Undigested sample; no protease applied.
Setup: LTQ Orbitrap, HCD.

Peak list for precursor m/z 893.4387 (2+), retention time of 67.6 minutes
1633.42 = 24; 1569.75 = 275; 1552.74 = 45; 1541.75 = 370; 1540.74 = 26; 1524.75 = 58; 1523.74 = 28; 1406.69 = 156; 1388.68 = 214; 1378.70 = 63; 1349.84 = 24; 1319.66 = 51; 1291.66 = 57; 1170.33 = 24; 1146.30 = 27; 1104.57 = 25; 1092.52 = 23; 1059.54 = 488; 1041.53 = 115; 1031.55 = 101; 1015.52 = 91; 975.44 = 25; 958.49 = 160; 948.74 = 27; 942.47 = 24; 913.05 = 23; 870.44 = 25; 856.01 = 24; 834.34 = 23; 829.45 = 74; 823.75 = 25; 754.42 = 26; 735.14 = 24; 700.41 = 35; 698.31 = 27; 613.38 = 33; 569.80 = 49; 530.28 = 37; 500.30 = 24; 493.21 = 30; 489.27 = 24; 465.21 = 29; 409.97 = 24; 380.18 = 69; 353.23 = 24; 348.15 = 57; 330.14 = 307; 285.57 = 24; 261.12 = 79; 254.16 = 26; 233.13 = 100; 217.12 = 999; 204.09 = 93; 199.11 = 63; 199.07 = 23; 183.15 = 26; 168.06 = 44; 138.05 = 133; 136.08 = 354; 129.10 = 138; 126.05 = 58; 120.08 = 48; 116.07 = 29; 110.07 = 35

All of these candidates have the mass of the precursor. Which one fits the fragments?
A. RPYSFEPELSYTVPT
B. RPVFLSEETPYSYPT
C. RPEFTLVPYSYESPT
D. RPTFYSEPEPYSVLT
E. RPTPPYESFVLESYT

B: RPVFLSEETPYSYPT. Ion matches (b and y): 3 for A, 14 for B, 4 for C, 1 for D and 1 for E.

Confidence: almost certain
Fragment matches: immonium F at 120.08, immonium Y at 136.08, y2-H2O at 199.11, y2 at 217.12, int. PY-CO at 233.13, b2 at 254.16, int. PY at 261.12, int. PYS-H2O at 330.14, int. PYS at 348.15, b3 at 353.23, y3 at 380.18, b4 at 500.30, b9++ at 530.28, b10-H2O++ at 569.80, b5 at 613.38, b6 at 700.41, b7 at 829.45, b8 at 958.49, a9 at 1031.55, b9-H2O at 1041.53, b9 at 1059.54, a11 at 1291.66, b11 at 1319.66, a12 at 1378.70, b12-H2O at 1388.68, b12 at 1406.69, a13 at 1541.75, b13-NH3 at 1552.74, b13 at 1569.75